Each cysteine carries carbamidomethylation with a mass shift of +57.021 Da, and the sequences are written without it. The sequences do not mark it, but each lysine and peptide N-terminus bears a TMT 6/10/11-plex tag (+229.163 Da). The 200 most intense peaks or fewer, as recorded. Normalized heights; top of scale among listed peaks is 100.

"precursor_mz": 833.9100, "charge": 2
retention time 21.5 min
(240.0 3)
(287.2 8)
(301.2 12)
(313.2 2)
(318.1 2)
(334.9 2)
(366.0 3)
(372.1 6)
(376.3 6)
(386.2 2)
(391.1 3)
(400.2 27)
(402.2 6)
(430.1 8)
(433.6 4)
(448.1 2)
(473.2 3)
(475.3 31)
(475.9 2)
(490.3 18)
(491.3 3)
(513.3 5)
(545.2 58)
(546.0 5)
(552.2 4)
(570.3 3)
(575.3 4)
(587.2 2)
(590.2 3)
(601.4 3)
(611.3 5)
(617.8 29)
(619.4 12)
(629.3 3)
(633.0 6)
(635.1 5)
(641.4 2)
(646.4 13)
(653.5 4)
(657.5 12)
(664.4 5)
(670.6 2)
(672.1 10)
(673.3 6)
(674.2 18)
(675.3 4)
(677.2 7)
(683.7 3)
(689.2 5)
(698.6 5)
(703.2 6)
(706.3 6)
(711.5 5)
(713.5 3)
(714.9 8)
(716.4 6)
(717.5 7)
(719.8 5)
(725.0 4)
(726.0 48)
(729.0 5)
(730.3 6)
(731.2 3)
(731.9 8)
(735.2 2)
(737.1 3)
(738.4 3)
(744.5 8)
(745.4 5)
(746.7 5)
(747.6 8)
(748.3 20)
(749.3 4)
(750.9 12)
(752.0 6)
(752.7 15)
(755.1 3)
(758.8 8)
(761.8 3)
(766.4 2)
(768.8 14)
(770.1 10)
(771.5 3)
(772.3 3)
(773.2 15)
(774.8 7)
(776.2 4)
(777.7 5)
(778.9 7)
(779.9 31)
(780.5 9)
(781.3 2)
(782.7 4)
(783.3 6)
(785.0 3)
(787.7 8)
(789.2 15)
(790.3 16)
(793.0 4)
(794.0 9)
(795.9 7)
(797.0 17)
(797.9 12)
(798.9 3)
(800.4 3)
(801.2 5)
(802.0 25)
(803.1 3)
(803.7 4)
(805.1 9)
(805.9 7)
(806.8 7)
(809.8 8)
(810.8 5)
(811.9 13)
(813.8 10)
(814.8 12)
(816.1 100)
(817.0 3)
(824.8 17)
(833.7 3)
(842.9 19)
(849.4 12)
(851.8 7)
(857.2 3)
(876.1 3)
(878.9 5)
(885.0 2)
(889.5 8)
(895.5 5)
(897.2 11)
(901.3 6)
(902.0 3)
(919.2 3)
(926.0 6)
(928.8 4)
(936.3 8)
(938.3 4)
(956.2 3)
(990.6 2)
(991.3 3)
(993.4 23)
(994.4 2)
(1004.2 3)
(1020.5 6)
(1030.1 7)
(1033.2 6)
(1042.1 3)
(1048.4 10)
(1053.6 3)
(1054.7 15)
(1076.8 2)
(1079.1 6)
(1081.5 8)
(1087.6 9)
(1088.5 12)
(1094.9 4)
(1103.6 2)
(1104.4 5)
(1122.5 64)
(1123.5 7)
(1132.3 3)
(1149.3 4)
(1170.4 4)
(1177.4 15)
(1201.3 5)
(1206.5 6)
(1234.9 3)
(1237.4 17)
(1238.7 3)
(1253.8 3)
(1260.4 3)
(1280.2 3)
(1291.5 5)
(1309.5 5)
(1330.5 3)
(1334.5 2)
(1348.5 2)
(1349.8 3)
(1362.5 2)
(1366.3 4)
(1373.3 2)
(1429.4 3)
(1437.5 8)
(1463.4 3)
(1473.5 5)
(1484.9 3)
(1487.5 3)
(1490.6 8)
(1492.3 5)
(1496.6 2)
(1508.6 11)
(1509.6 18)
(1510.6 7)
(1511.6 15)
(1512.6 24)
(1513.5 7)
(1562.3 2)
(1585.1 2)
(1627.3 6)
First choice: AEDEGSTEEGGK - secure
Mods: only the fixed ones
Formula: C62[13C]8H113N15[15N]2O29
Theoretical neutral mass: 1665.8099 Da
Matched intensity: 23%
Backbone bonds with an ion: 9 of 11
From protein: Transcription elongation factor A protein-like 5 (Tceal5, Q8CCT4)
Position in protein: 18-29
Protein's organism: Mus musculus
Order not shown by the fragments: G5-S6
Fragment matches: 301.2 is b1; 402.2 is a2; 430.1 is b2; 473.2 is y3-NH3; 490.3 is y3; 491.3 is y3 isotope; 545.2 is b3; 546.0 is b3 isotope; 619.4 is y4 or y10++; 674.2 is b4; 675.3 is b4 isotope; 730.3 is y5-H2O; 748.3 is y5; 749.3 is y5 isotope; 790.3 is a6; 824.8 is prec-H2O++; 849.4 is y6; 901.3 is b7-H2O; 993.4 is y8; 994.4 is y8 isotope; 1048.4 is b8; 1104.4 is y9-H2O; 1122.5 is y9; 1123.5 is y9 isotope; 1177.4 is b9; 1237.4 is y10; 1291.5 is b11; 1348.5 is y11-H2O

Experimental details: Species of origin: Mus musculus. Digestion was done with trypsin. Note that the data were acquired on Orbitrap Fusion Lumos with CID fragmentation. MS2 resolution: low (0.5 m/z tolerance).